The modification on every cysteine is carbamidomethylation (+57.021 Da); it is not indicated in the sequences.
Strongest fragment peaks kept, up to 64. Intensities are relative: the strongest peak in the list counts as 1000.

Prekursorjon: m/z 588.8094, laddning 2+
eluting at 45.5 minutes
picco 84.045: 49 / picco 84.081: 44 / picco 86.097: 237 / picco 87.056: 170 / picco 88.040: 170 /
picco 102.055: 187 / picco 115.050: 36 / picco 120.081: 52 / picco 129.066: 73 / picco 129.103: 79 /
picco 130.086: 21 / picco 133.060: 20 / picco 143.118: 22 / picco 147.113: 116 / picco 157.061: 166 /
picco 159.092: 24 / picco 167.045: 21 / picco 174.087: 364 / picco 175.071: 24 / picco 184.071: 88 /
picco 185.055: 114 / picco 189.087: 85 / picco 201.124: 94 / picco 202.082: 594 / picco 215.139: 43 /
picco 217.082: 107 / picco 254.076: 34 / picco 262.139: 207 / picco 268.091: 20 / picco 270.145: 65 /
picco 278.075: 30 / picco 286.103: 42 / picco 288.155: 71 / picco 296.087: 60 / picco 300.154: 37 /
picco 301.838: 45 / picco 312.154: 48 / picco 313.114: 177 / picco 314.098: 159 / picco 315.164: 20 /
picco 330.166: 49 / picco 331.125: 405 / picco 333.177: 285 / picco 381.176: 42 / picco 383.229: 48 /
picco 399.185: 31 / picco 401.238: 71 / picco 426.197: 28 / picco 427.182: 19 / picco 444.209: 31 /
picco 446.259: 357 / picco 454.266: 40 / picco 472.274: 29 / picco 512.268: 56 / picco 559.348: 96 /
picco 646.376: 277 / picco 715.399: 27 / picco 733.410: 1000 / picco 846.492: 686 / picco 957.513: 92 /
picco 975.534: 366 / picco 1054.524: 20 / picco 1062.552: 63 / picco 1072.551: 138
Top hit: NSELSSILADK
Certainty: near certain
PTMs: none; Elemental formula: C49H85N13O20; Monoisotopic mass: 1175.6034 Da; Mass error: +0.7 ppm; Explained intensity: 87%; Backbone bonds with an ion: 9 of 10; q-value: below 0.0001; Measured neutral mass: 1175.604 Da
Marked peaks:
picco 84.045: 49 <imm E-H2O> / picco 84.081: 44 <imm K-NH3> / picco 86.097: 237 <imm L/I> / picco 87.056: 170 <a(1)> / picco 88.040: 170 <imm D> /
picco 102.055: 187 <imm E> / picco 115.050: 36 <?> / picco 120.081: 52 <?> / picco 129.066: 73 <?> / picco 129.103: 79 <y(1)-H2O> /
picco 130.086: 21 <y(1)-NH3> / picco 133.060: 20 <?> / picco 143.118: 22 <?> / picco 147.113: 116 <y(1)> / picco 157.061: 166 <int SS-H2O> /
picco 159.092: 24 <?> / picco 167.045: 21 <?> / picco 174.087: 364 <a(2)> / picco 175.071: 24 <int SS> / picco 184.071: 88 <b(2)-H2O> /
picco 185.055: 114 <b(2)-NH3> / picco 189.087: 85 <int SE-CO> / picco 201.124: 94 <int LS> / picco 202.082: 594 <b(2)> / picco 215.139: 43 <?> /
picco 217.082: 107 <int SE> / picco 254.076: 34 <?> / picco 262.139: 207 <y(2)> / picco 268.091: 20 <?> / picco 270.145: 65 <int LSS-H2O> /
picco 278.075: 30 <?> / picco 286.103: 42 <?> / picco 288.155: 71 <int LSS> / picco 296.087: 60 <?> / picco 300.154: 37 <int LAD> /
picco 301.838: 45 <?> / picco 312.154: 48 <int SEL-H2O> / picco 313.114: 177 <b(3)-H2O> / picco 314.098: 159 <b(3)-NH3> / picco 315.164: 20 <y(3)-H2O> /
picco 330.166: 49 <int SEL> / picco 331.125: 405 <b(3)> / picco 333.177: 285 <y(3)> / picco 381.176: 42 <?> / picco 383.229: 48 <?> /
picco 399.185: 31 <?> / picco 401.238: 71 <int LSSI> / picco 426.197: 28 <b(4)-H2O> / picco 427.182: 19 <b(4)-NH3> / picco 444.209: 31 <b(4)> /
picco 446.259: 357 <y(4)> / picco 454.266: 40 <?> / picco 472.274: 29 <?> / picco 512.268: 56 <?> / picco 559.348: 96 <y(5)> /
picco 646.376: 277 <y(6)> / picco 715.399: 27 <y(7)-H2O> / picco 733.410: 1000 <y(7)> / picco 846.492: 686 <y(8)> / picco 957.513: 92 <?> /
picco 975.534: 366 <y(9)> / picco 1054.524: 20 <?> / picco 1062.552: 63 <?> / picco 1072.551: 138 <?>

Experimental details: The sample analysed here came from Sordaria macrospora. Sample conditions: strain: R19027 (wild type); genotype: wild type; genome: PRJNA391581; material: mycelium; time: 7 days; medium: BMM liquid medium; method: trypsin digestion, pH 8. Peptides were generated by digestion with trypsin.